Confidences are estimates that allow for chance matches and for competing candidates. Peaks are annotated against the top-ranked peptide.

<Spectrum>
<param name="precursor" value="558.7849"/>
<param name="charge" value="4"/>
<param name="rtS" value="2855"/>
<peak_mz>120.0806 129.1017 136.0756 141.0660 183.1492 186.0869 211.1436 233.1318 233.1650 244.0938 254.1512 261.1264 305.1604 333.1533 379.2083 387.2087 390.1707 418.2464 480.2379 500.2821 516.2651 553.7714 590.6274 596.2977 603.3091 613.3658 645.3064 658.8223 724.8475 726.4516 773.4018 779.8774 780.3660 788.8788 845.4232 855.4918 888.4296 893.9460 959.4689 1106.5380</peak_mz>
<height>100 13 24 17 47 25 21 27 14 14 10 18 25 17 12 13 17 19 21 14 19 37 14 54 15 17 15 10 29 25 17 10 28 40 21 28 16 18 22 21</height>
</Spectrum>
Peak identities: y_3 (379.2083) | y_4 (516.2651) | y_5 (645.3064) | y_6 (773.4018) | y_6^2 (387.2087) | y_7 (888.4296) | y_8 (959.4689) | y_8^2 (480.2379) | y_9 (1106.5380) | y_9^2 (553.7714) | y_10^2 (603.3091) | y_12^2 (724.8475) | y_13^2 (788.8788) | y_14^2 (845.4232) | y_15^2 (893.9460) | y_15^3 (596.2977) | b_3 (186.0869) | b_4 (333.1533) | y_11-17^2 (658.8223) | y_13-18^2 (779.8774) | y_13-17^2 (780.3660) | a_4 (305.1604) | internal-LP-28 (183.1492) | internal-LP (211.1436) | internal-QD (244.0938) | imm. F (120.0806)
Candidate: GGAFLPLQDQVFADKEHFGR (99%)
PTMs: none; Precursor mass error: -0.8 ppm; Share of listed intensity explained: 72%; Bond coverage: 14 of 19; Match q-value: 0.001; From protein: Propionyl CoA carboxylase beta subunit (lpg1827, Q5ZUH1); Cleavage: one end was not made by the enzyme; Residues whose order the peaks leave open: G1-A3, D9-Q10, F18-R20

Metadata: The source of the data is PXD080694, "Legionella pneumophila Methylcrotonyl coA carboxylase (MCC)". Species in the dataset: Legionella pneumophila subsp. pneumophila and Legionella pneumophila subsp. pneumophila str. Philadelphia 1. Sample details: strain: Philadelphia 1 (ATCC 33152); extract: StrepXT affinity purification, SDS-PAGE gel band. Cleaved with trypsin. The instrument used was Orbitrap Exploris 240.